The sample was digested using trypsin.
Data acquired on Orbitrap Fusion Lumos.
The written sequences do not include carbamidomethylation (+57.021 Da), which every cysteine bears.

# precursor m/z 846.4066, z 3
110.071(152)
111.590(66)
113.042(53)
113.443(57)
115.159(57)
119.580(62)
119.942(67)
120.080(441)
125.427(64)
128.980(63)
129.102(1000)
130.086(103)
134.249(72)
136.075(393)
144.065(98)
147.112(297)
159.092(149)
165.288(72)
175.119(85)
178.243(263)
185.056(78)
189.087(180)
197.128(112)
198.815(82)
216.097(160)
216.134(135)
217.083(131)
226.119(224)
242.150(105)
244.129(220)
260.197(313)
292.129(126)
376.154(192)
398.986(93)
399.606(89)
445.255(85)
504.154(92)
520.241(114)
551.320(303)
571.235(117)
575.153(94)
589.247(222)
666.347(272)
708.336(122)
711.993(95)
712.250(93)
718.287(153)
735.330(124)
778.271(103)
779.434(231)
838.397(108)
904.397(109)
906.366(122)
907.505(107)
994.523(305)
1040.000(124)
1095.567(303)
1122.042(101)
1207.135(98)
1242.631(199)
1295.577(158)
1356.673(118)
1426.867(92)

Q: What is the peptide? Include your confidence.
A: N(deam)TDKEETSKFNFTSQIDYQIK
Reliability: fairly confident

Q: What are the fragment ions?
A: imm(F) (120.080); y1-18 (129.102); y1-17 (130.086); imm(Y) (136.075); y1 (147.112); a2 (189.087); internal SQ (216.097); internal SK (216.134); b2 (217.083); internal QI (242.150); internal DK (244.129); y2 (260.197); internal YQ (292.129); internal QIDY (520.241); y4 (551.320); b5-18 (571.235); b5 (589.247); y5 (666.347); b6 (718.287); y6 (779.434); b8 (906.366); y8 (994.523); y9 (1095.567); y10 (1242.631); b11 (1295.577); y11 (1356.673)